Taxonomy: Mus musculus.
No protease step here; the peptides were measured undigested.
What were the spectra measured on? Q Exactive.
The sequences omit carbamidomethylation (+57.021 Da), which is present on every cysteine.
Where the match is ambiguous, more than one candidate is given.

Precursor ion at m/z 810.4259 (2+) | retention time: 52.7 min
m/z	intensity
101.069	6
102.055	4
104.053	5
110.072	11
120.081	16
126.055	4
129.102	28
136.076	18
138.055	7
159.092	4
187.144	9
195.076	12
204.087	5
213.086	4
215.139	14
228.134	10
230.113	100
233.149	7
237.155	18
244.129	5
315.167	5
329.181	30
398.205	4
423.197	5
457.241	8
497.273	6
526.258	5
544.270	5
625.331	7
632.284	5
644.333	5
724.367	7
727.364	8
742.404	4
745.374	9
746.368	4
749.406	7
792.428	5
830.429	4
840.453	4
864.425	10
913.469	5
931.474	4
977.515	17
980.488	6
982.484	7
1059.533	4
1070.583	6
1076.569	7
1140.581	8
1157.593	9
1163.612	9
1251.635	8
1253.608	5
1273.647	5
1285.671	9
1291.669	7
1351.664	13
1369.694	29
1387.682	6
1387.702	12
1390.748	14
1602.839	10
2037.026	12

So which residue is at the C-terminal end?
The residue is threonine (T).

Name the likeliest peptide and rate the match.
TQVQSVIDKASETLT (confident, 99%)

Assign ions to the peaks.
230.113 b2; 329.181 b3; 1369.694 b13-18; 977.515 y9; 1390.748 y13; 215.139 y2-18; 1387.702 b13; 864.425 y8; 228.134 int. QV; 1163.612 y11; 1140.581 b11-17; 457.241 b4; 1291.669 y12; 233.149 y2; 749.406 y7; 625.331 b6-18; 101.069 imm Q; 1070.583 b10; 244.129 int. DK; 526.258 b5-18; 315.167 int. VQS; 544.270 b5; 102.055 y1-18; 213.086 b2-17

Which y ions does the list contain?
y2, y7, y8, y9, y11, y12 and y13.